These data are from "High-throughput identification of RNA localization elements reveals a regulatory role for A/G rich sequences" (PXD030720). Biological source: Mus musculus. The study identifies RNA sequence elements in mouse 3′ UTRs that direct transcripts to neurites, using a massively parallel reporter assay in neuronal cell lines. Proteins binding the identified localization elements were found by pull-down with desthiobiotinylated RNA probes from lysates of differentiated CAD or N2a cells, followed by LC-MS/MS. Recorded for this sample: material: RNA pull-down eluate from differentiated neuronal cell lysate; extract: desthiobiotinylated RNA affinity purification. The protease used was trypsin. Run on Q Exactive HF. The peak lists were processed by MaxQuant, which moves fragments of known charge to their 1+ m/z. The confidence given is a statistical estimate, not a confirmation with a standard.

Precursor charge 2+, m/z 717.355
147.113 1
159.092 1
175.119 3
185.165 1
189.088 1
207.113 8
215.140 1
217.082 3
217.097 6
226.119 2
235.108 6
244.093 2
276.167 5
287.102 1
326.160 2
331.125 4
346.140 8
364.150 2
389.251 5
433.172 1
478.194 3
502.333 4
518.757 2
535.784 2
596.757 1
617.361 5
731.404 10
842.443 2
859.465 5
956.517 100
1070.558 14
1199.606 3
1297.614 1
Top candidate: FSENPQNDLLTR, 99%
Modifications: none
Share of listed intensity explained: 95%
Cleavages seen: 10 of 11
Protein match: Melanoma-associated antigen B4 (Mageb4, A2A9R3)
Species: Mus musculus
Precursor neutral mass: 1432.695 Da
Residues the ladder does not order: F1-S2
Identified fragments:
* 175.119 = y1
* 276.167 = y2
* 389.251 = y3
* 502.333 = y4
* 617.361 = y5
* 731.404 = y6
* 859.465 = y7
* 956.517 = y8
* 1070.558 = y9
* 535.784 = y9++
* 1199.606 = y10
* 235.108 = b2
* 364.150 = b3
* 478.194 = b4
* 842.443 = y7-NH3
* 217.097 = b2-H2O
* 346.140 = b3-H2O
* 207.113 = a2
* 189.088 = internal-SE-CO
* 215.140 = internal-LT
* 217.082 = internal-SE
* 226.119 = internal-PQ
* 244.093 = internal-EN
* 331.125 = internal-SEN